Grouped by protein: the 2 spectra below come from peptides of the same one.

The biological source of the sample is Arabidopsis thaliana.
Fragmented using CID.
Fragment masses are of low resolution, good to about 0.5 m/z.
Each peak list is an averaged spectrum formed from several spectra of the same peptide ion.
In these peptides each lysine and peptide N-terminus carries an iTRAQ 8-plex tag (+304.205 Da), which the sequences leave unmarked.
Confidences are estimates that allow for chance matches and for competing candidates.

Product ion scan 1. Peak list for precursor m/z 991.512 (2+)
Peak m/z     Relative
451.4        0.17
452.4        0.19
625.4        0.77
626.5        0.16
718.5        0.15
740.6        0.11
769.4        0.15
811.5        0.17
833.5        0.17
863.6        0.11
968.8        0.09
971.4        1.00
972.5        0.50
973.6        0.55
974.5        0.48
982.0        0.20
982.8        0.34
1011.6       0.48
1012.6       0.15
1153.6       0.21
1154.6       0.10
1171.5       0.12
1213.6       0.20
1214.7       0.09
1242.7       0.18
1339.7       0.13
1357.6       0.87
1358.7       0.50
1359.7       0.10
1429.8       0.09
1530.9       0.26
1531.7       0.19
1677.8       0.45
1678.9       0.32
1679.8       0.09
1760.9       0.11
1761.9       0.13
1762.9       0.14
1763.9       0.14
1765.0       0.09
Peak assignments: y1 451.4; y3 625.4; y4 740.6; y5 811.5; y7 1011.6; y9 1213.6; y11 1429.8; y12 1530.9; b1 452.4; b4 769.4; b6 971.4; b8 1171.5; b9 1242.7; b10 1357.6; b8-H2O 1153.6; b10-H2O 1339.7; prec-H2O^2+ 982.8; y3 isotope 626.5; b6 isotope 972.5; y7 isotope 1012.6; b8-H2O isotope 1154.6; y9 isotope 1214.7; b10 isotope 1358.7
Possible sequences:
1. FTSESDSIADSSK (99%)

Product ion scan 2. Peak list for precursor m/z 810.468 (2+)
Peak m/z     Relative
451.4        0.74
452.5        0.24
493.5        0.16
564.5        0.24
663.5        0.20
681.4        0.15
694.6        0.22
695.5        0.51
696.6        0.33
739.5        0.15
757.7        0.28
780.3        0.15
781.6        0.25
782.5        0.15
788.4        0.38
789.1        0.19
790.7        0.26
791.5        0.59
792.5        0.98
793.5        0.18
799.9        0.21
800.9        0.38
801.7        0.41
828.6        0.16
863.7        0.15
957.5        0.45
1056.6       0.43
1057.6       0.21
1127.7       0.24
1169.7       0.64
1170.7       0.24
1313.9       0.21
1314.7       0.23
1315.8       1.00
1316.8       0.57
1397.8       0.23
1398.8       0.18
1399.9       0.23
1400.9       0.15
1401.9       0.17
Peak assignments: y1 451.4; y2 564.5; y3 663.5; y4 792.5; y5 863.7; y7 1127.7; b2 493.5; b5 828.6; b6 957.5; b7 1056.6; b8 1169.7; b4-H2O 739.5; prec-H2O^2+ 801.7; y1 isotope 452.5; y4 isotope 793.5; b7 isotope 1057.6; b8 isotope 1170.7
Possible sequences:
1. GMTYAEVIK (99%)

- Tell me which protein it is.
  Translocase of chloroplast 159, chloroplastic (TOC159, O81283).